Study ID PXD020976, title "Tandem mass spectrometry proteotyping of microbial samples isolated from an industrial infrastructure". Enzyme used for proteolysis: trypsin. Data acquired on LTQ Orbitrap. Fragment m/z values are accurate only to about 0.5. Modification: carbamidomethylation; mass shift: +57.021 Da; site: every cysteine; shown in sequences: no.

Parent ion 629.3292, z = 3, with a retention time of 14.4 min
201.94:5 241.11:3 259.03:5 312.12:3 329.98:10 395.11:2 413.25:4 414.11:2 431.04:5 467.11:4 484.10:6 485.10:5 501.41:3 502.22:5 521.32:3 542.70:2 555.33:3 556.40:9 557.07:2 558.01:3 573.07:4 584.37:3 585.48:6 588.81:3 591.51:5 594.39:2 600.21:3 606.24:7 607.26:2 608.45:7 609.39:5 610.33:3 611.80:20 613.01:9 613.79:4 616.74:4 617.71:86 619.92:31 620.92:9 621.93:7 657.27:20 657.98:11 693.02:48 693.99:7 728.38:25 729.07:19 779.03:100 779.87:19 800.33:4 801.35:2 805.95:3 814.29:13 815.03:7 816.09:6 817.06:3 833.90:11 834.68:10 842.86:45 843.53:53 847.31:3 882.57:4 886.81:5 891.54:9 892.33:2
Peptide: NSGATAAAQINIGIADKDR
Confidence in the match: 99%
PTMs: none; Mass error: +0.2 ppm; From protein: DNA starvation/stationary phase protection protein (DEE74_18700, A0A1C0XDZ7); Position in protein: 5-23; Residues whose order the peaks leave open: N1-S2, A8-Q9, N11-R19
Fragment annotation:
y15++ 779.03
y13++ 693.02
y17++ 842.86
y14++ 728.38
y12++ 657.27
y16++ 814.29
y17-H2O++ 833.90
b4 329.98
b2 201.94
b5 431.04
b3 259.03
b6 502.22
b4-H2O 312.12
y10++ 558.01
y9++ 501.41
b3-H2O 241.11